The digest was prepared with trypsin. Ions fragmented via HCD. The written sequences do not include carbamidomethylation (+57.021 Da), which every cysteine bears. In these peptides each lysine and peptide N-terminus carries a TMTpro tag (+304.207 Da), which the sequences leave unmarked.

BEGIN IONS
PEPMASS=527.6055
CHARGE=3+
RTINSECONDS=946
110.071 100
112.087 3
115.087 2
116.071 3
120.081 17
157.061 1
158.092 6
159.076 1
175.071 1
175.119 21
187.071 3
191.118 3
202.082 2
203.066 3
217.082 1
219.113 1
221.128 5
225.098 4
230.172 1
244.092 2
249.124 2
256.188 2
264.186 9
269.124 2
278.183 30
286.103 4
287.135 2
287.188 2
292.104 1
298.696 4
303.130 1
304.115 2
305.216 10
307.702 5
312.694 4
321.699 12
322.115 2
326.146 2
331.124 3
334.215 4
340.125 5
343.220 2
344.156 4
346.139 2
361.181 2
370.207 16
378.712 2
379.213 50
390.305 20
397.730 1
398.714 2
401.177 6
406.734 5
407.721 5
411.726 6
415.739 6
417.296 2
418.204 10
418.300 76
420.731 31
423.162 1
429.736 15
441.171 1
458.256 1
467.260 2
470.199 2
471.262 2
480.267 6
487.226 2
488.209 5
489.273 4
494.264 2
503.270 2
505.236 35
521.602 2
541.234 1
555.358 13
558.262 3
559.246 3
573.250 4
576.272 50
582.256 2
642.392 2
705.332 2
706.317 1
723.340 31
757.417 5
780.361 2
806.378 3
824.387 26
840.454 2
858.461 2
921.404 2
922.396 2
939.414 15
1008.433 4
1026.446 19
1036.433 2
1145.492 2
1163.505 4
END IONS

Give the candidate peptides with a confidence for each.
IHSDTFASGGER (99%)

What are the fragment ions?
175.119	y1 +R
361.181	y3 +GE
418.204	y4 +G
505.236	y5 +S
576.272	y6 +A
723.340	y7 +F
824.387	y8 +T
939.414	y9 +D
1026.446	y10 +S
1163.505	y11 +H
582.256	y11++
418.300	b1 +I
555.358	b2 +H
278.183	b2++
642.392	b3 +S
321.699	b3++
757.417	b4 +D
379.213	b4++
858.461	b5 +T
429.736	b5++
503.270	b6++ +F
158.092	y1-NH3
287.135	y2-NH3
344.156	y3-NH3
401.177	y4-NH3
487.226	y5-H2O
488.209	y5-NH3
558.262	y6-H2O
559.246	y6-NH3
705.332	y7-H2O
706.317	y7-NH3
806.378	y8-H2O
921.404	y9-H2O
922.396	y9-NH3
1008.433	y10-H2O
1145.492	y11-H2O
573.250	y11-H2O++
312.694	b3-H2O++
370.207	b4-H2O++
840.454	b5-H2O
420.731	b5-H2O++
494.264	b6-H2O++
390.305	a1
521.602	p-H2O+++
159.076	int AS
175.071	int SD-CO
187.071	int GE
191.118	int FA-CO
202.082	int SGG
203.066	int SD
217.082	int DT
219.113	int FA
221.128	int TF-CO
225.098	int HS
244.092	int GGE
249.124	int TF
286.103	int SDT-H2O
304.115	int SDT
322.115	int HSD-H2O
331.124	int SGGE
340.125	int HSD
441.171	int HSDT
110.071	imm. H
112.087	imm. R-NH3
120.081	imm. F
305.216	intact tag

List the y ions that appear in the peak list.
y1, y3, y4, y5, y6, y7, y8, y9, y10 and y11.

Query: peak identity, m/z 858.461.
m/z 858.461 is assigned as b5, that is, the first 5 residues (IHSDT), charge 1+.